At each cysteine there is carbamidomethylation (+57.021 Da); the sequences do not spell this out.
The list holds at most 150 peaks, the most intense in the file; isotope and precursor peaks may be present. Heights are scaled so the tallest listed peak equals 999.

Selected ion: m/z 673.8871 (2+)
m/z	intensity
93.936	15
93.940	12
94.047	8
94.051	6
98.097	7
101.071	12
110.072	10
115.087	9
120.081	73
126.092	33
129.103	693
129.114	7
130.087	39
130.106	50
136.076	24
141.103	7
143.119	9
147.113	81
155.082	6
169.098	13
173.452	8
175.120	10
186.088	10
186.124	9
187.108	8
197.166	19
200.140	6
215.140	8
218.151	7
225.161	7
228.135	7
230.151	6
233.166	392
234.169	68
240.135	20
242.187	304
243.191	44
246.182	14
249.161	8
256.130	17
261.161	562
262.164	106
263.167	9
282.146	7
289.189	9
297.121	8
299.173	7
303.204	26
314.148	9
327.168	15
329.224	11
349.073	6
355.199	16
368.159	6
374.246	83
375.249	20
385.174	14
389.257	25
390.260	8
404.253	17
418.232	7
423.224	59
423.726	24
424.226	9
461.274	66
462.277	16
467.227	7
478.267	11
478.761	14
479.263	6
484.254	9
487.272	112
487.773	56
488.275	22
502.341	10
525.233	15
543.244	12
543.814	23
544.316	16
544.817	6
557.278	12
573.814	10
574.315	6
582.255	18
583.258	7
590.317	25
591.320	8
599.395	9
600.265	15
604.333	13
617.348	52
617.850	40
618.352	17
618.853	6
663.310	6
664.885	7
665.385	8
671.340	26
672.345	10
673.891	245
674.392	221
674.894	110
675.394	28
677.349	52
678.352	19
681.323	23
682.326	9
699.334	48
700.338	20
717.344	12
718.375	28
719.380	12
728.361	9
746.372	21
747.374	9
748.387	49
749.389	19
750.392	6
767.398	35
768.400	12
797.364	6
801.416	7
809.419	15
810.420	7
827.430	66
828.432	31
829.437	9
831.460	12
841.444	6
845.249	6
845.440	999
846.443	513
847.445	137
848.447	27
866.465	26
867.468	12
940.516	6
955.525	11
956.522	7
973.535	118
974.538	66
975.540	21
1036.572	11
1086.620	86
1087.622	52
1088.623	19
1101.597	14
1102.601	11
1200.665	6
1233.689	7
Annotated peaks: 147.113: y1+, 246.182: y2+, 303.204: y3+, 404.253: y4+, 461.274: y5+, 590.317: y6+, 677.349: y7+, 748.387: y8+, 845.440: y9+, 423.224: y9++, 973.535: y10+, 487.272: y10++, 1086.620: y11+, 543.814: y11++, 1233.689: y12+, 617.348: y12++, 261.161: b2+, 374.246: b3+, 502.341: b4+, 599.395: b5+, 1101.597: b11+, 1200.665: b12+, 129.103: y1-H2O+, 130.087: y1-NH3+, 827.430: y9-H2O+, 955.525: y10-H2O+, 478.267: y10-H2O++, 478.761: y10-NH3++, 233.166: a2+, 664.885: precursor-H2O++, 673.891: precursor++, 141.103: int(PA-CO), 169.098: int(PA), 242.187: int(LK), 256.130: int(PAS), 385.174: int(PASE), 389.257: int(FLK), 543.244: int(PASEGT), 120.081: F immonium, 130.106: y1-H2O+ isotope, 234.169: a2+ isotope, 243.191: int(LK) isotope, 262.164: b2+ isotope, 263.167: b2+ 2nd isotope, 375.249: b3+ isotope, 390.260: int(FLK) isotope, 423.726: y9++ isotope, 424.226: y9++ 2nd isotope, 462.277: y5+ isotope, 479.263: y10-NH3++ isotope, 487.773: y10++ isotope, 488.275: y10++ 2nd isotope, 544.316: y11++ isotope, 544.817: y11++ 2nd isotope, 591.320: y6+ isotope, 617.850: y12++ isotope, 618.352: y12++ 2nd isotope, 618.853: y12++ 3rd isotope, 665.385: precursor-H2O++ isotope, 674.392: precursor++ isotope, 674.894: precursor++ 2nd isotope, 675.394: precursor++ 3rd isotope, 678.352: y7+ isotope, 749.389: y8+ isotope, 750.392: y8+ 2nd isotope, 828.432: y9-H2O+ isotope, 829.437: y9-H2O+ 2nd isotope, 846.443: y9+ isotope, 847.445: y9+ 2nd isotope, 848.447: y9+ 3rd isotope, 956.522: y10-H2O+ isotope, 974.538: y10+ isotope, 975.540: y10+ 2nd isotope, 1087.622: y11+ isotope, 1088.623: y11+ 2nd isotope, 1102.601: b11+ isotope
Likeliest peptide: IFLKPASEGTGVK, firm, 99%
PTMs: none
Elemental formula: C62H103N15O18
Theoretical neutral mass: 1345.7606 Da
Error: -0.7 ppm
Cleavages seen: 12 of 12
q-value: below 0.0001
Order not fixed by the main ion series: none

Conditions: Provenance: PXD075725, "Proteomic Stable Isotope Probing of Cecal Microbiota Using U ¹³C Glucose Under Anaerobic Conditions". Experimental condition: organism: mouse cecal microbiota; treatment: 100% U-13C glucose labelling; medium: deoxygenated M9 medium with 0.3 g/L sodium thioglycolate; setting: anaerobic incubation. Enzyme used for proteolysis: trypsin. Instrument used: Orbitrap Fusion Lumos. Fragmentation used: HCD.